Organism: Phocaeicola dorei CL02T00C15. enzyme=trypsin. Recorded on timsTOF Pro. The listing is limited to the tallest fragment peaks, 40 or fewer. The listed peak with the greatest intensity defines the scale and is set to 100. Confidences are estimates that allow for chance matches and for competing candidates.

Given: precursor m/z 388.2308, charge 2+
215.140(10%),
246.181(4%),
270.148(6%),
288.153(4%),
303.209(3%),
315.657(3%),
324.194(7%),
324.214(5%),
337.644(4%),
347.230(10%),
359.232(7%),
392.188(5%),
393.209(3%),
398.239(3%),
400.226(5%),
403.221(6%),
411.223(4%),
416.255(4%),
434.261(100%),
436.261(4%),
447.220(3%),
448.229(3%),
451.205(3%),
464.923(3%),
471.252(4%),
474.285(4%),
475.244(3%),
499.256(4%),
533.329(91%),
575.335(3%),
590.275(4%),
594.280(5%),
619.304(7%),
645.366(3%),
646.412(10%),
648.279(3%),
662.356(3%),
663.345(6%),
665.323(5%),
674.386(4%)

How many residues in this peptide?
A total of 7 residues.

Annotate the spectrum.
a2 215.140 | y2 246.181 | internal VST 288.153 | b3-H2O 324.194 | y3 347.230 | b4-H2O 411.223 | y4-H2O 416.255 | y4 434.261 | y5 533.329 | y6 646.412

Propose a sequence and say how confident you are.
ELVSTVK (0.99)